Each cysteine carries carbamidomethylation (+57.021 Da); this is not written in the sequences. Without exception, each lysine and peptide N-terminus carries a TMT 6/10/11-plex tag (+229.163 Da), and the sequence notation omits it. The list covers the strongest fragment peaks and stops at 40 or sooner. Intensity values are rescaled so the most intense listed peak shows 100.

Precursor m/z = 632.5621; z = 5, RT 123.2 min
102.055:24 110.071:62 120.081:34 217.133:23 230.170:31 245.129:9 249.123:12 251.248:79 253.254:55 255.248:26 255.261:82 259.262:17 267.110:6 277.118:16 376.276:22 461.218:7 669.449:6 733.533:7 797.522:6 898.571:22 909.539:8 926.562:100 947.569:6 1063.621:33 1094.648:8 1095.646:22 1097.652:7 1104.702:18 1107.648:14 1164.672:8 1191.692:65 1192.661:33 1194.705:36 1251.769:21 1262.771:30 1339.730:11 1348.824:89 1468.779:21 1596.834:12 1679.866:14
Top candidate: RQIVAEHEFEAGTLPFEELKK - 99%
Modified residues: only the fixed ones
Mass error: -0.1 ppm
Intensity explained: 58%
Backbone bonds with an ion: 12 of 20
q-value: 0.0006
Annotated peaks: 926.562 = b6, 1348.824 = y7, 110.071 = immonium H, 120.081 = immonium F, 1192.661 = b8, 1063.621 = b7, 230.170 = cleaved tag, 102.055 = immonium E, 217.133 = internal PF-CO, 376.276 = y1, 898.571 = a6, 1251.769 = y6, 1468.779 = b10, 1104.702 = y5, 277.118 = internal EF, 1679.866 = b13-H2O, 1596.834 = b12, 249.123 = internal EF-CO, 1339.730 = b9, 245.129 = internal PF, 1164.672 = a8, 909.539 = b6-NH3, 733.533 = y2, 267.110 = internal EH, 797.522 = b5

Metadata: Taxon: Mytilus galloprovincialis. Hemolymph pools centrifuged into hemocytes and serum; urea/thiourea/CHAPS lysis, acetone precipitation, TCEP/IAA, trypsin digestion; TMT-10plex labelling (5 control, 5 infected), high-pH reversed-phase fractionation into 8 fractions; nanoLC-MS/MS on LTQ-Orbitrap Elite. The sample: run type: fraction series; material: hemocytes; tmt mix: 5 control and 5 Vibrio splendidus infected pools; fraction: high pH fraction 5. Proteins were proteolysed with trypsin. Data were collected on LTQ Orbitrap Elite.